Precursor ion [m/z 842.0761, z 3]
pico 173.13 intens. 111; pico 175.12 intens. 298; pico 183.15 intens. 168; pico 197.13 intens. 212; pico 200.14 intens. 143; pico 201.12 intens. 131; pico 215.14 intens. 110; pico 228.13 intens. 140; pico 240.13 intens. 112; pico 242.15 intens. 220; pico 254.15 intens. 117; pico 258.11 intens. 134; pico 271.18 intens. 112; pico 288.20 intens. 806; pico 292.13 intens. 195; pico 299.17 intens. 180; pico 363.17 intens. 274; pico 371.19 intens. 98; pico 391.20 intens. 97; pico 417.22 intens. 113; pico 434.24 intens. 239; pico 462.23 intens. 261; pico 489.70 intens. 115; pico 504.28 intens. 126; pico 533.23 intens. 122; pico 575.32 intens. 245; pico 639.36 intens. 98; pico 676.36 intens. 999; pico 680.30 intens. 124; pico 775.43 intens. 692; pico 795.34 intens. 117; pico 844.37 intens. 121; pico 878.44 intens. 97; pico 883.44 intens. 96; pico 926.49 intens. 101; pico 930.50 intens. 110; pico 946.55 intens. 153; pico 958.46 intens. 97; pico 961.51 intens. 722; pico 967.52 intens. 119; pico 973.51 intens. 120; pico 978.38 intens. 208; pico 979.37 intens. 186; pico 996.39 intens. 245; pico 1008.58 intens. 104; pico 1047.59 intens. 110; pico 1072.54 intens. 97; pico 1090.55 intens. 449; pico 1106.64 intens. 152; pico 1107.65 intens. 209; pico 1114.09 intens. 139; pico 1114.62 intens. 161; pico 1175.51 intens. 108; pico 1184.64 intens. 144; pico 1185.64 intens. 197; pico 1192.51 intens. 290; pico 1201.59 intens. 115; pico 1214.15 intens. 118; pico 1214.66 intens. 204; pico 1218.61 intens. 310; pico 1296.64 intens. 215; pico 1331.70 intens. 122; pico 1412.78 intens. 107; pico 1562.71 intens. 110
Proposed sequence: PSAYNFDNSPVLQEWVTATDIR at M+1
Match confidence: 90%
Chemical formula: C113H167N29O37
Theoretical neutral mass: 2522.2078 Da
Explained intensity: 60%
Organism: Homo sapiens
Neutral mass: 2523.206 Da (M+1 peak)
Residues the ladder does not order: P1-N5, N8-S9, P10-V11, T19-D20
Interpreted peaks: internal-VT-CO at 173.13, y1 at 175.12, internal-PV at 197.13, internal-VT at 201.12, a3 at 228.13, internal-LQ at 242.15, internal-QE at 258.11, y2-NH3 at 271.18, y2 at 288.20, internal-LQE at 371.19, y4 at 504.28, b5 at 533.23, y5 at 575.32, y6 at 676.36, b6 at 680.30, y7 at 775.43, b7 at 795.34, y8 at 961.51, b9-H2O at 978.38, b9-NH3 at 979.37, b9 at 996.39, y9-H2O at 1072.54, y9 at 1090.55, b11-NH3 at 1175.51, b11 at 1192.51, y10-NH3 at 1201.59, y10 at 1218.61, y11 at 1331.70, b14 at 1562.71

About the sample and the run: Source species: Homo sapiens. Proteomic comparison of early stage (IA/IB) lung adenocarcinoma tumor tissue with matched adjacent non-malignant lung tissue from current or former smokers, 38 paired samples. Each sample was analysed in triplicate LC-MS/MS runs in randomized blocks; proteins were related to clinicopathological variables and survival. Frozen tissue, N-glycan release, ethanol protein precipitation; urea denaturation, DTT/IAA, Lys-C/trypsin digestion, C18 desalting; nanoAcquity UHPLC with Q Exactive Plus, data-dependent acquisition (top 15), label-free, technical triplicates. Sample details: material: lung tissue; clinical group: lung adenocarcinoma tumor; method: nanoLC-MS/MS, Q Exactive Plus, data-dependent, label-free. The proteins underwent trypsin digestion. Ions fragmented via HCD.